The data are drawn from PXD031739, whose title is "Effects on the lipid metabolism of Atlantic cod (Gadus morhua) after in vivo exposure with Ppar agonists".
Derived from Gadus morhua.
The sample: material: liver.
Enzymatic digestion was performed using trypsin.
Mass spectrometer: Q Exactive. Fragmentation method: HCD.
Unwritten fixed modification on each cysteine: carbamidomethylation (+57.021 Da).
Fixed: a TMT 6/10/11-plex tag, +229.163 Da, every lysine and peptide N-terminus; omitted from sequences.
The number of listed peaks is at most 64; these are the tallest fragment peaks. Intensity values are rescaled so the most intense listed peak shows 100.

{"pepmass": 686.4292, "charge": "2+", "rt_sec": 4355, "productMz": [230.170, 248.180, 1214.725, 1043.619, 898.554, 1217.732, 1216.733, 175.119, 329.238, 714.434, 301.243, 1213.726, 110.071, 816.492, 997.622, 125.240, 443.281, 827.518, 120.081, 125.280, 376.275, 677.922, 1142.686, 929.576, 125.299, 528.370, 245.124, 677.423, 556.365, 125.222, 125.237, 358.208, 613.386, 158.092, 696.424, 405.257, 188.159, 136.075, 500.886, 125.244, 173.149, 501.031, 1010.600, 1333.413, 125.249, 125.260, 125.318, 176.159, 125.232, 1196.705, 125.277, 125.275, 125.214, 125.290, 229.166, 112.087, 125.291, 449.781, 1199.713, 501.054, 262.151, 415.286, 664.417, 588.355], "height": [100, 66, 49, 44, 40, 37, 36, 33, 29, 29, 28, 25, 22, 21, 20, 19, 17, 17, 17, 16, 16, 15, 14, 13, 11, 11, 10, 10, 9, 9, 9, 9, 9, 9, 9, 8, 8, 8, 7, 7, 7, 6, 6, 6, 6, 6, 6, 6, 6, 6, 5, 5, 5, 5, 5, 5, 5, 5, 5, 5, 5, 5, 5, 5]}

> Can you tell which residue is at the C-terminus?
Arginine, written R.

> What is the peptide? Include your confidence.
{"VNLGTLAVLSR": 0.99}

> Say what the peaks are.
{"imm R-NH3": 112.087, "y1-NH3": 158.092, "y1": 175.119, "cleaved tag": 230.170, "y2-NH3": 245.124, "y2": 262.151, "a1": 301.243, "b1": 329.238, "y3-NH3": 358.208, "a2": 415.286, "b2": 443.281, "a3": 528.370, "b3": 556.365, "b4": 613.386, "prec-H2O++": 677.423, "prec-NH3++": 677.922, "b5-H2O": 696.424, "b5": 714.434, "y8": 816.492, "b6": 827.518, "b7": 898.554, "y9": 929.576, "b8": 997.622, "y10": 1043.619}

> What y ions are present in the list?
y1, y2, y8, y9 and y10.